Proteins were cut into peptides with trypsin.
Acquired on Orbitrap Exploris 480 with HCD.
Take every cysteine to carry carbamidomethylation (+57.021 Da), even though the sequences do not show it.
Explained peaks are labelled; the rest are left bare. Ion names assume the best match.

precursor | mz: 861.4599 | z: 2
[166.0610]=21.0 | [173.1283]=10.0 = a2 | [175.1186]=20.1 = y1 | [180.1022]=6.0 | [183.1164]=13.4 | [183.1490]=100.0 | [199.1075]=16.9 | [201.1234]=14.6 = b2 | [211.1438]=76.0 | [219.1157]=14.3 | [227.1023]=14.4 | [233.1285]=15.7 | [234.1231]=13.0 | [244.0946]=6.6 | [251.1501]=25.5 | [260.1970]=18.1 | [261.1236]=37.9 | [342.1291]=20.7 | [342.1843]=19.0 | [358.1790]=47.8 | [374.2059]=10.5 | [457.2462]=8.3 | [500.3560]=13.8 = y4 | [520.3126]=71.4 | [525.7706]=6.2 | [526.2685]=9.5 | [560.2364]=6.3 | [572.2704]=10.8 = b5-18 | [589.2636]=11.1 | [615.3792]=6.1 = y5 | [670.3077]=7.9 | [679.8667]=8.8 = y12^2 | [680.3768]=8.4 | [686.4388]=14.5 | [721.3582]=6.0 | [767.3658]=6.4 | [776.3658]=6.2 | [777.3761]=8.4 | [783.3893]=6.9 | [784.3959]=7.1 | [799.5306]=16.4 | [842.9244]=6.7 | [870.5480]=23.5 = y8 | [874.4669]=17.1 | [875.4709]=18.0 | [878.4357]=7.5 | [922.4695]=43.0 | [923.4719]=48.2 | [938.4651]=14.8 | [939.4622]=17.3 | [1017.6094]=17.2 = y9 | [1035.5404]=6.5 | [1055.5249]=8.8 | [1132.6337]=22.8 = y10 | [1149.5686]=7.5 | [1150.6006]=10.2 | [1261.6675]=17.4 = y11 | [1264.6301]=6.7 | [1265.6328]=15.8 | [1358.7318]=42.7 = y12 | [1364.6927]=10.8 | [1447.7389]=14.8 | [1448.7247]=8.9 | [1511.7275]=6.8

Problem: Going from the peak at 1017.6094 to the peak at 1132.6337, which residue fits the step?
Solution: The observed gap, 115.0243, agrees with the residue mass of aspartate (D), 115.0269.

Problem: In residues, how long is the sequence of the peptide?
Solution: Its length is 15 residues.

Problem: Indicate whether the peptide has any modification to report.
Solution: No, there is none to report.

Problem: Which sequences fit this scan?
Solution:
* VTYPEDFALADVLLR - 99%